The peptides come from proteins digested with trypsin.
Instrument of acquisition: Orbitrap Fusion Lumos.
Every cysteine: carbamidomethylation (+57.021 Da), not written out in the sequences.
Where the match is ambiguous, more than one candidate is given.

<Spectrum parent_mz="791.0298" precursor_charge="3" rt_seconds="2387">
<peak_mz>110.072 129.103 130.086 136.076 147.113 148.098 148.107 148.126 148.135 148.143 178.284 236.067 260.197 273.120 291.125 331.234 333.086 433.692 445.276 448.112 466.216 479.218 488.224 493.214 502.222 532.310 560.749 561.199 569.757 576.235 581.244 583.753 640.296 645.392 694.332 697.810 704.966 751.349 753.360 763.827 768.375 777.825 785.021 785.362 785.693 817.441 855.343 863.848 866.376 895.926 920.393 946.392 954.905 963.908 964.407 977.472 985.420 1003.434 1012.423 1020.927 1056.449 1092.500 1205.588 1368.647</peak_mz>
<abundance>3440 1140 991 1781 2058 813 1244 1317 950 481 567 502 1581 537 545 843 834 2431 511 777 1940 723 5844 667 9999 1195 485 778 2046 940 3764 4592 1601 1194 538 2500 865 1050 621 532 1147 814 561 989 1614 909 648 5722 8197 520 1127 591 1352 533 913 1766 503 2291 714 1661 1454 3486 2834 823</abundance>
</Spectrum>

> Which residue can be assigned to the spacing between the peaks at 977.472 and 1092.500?
The spacing of 115.028 matches aspartate (D), whose residue mass is 115.027.

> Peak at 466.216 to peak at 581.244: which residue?
The difference is 115.028, which corresponds to aspartate (D), residue mass 115.027.

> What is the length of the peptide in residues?
21 residues.

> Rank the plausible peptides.
RGHDDLGDHYLDCGDLSNALK
Conf.: almost certain

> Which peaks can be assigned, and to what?
m/z 110.07: imm. H
m/z 129.10: y(1)-H2O
m/z 130.09: y(1)-NH3
m/z 136.08: imm. Y
m/z 147.11: y(1)
m/z 260.20: y(2)
m/z 273.12: int. SNA
m/z 291.13: b(5)++
m/z 331.23: y(3)
m/z 333.09: int. DCG
m/z 433.69: b(8)++
m/z 445.28: y(4)
m/z 448.11: int. DCGD
m/z 466.22: b(4)
m/z 493.21: b(9)-H2O++
m/z 502.22: b(9)++
m/z 532.31: y(5)
m/z 581.24: b(5)
m/z 583.75: b(10)++
m/z 640.30: b(11)++
m/z 645.39: y(6)
m/z 694.33: b(6)
m/z 697.81: b(12)++
m/z 751.35: b(7)
m/z 753.36: y(13)++
m/z 777.83: b(13)++
m/z 785.02: p-H2O+++
m/z 785.36: p-NH3+++
m/z 785.69: p-NH3+++ 13C
m/z 817.44: y(8)
m/z 855.34: b(15)-NH3++
m/z 863.85: b(15)++
m/z 866.38: b(8)
m/z 895.93: y(16)++
m/z 920.39: b(16)++
m/z 954.91: b(17)-H2O++
m/z 963.91: b(17)++
m/z 964.41: b(17)++ 13C
m/z 977.47: y(9)
m/z 985.42: b(9)-H2O
m/z 1003.43: b(9)
m/z 1012.42: b(18)-NH3++
m/z 1020.93: b(18)++
m/z 1056.45: b(19)++
m/z 1092.50: y(10)
m/z 1205.59: y(11)
m/z 1368.65: y(12)

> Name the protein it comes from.
COP9 signalosome complex subunit 1 (GPS1, Q13098), residues 163 to 183.

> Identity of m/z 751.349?
Peak at m/z 751.349, assigned b(7): the first 7 residues (RGHDDLG), charge 1+.